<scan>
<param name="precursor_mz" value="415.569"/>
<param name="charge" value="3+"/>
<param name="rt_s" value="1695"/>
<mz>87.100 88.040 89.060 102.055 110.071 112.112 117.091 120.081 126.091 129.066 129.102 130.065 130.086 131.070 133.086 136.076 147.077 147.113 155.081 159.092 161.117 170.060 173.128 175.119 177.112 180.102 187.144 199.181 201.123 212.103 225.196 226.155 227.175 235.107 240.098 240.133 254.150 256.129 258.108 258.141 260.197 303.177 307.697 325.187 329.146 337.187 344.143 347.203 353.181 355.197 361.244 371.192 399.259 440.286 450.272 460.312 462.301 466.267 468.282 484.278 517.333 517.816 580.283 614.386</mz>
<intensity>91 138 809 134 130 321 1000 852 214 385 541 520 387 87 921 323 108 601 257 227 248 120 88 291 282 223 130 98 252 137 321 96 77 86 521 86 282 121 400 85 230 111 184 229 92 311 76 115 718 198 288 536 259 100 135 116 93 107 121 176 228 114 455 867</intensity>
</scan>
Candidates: {"EQLLM(ox)PGVTLK": "99%"}
Mods: oxidation on M5
Elemental formula: C55H97N13O17S
Calculated monoisotopic mass: 1243.6846 Da
Matched intensity: 37%
Precursor neutral mass: 1243.685 Da
Stretches of unproven order: E1-Q2
Annotated peaks: 102.055 a_1 | 129.102 y_1-H2O | 130.086 y_1-NH3 | 147.113 y_1 | 240.098 b_2-H2O | 254.150 int PGV | 258.108 b_2 | 260.197 y_2 | 307.697 y_6++ | 353.181 b_3-H2O | 355.197 int PGVT | 361.244 y_3 | 371.192 b_3 | 460.312 y_4 | 466.267 b_4-H2O | 468.282 int PGVTL | 484.278 b_4 | 517.333 y_5 | 614.386 y_6

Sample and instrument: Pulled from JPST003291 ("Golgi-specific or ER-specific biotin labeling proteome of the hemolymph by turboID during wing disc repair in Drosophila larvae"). Sample species: Drosophila melanogaster. Recorded for this sample: material: larval hemolymph; genotype: fat body Mgat2-V5-TurboID (Golgi-targeted); treatment: wing disc ablation. Digestion was done with trypsin. Acquisition: HCD on Q Exactive.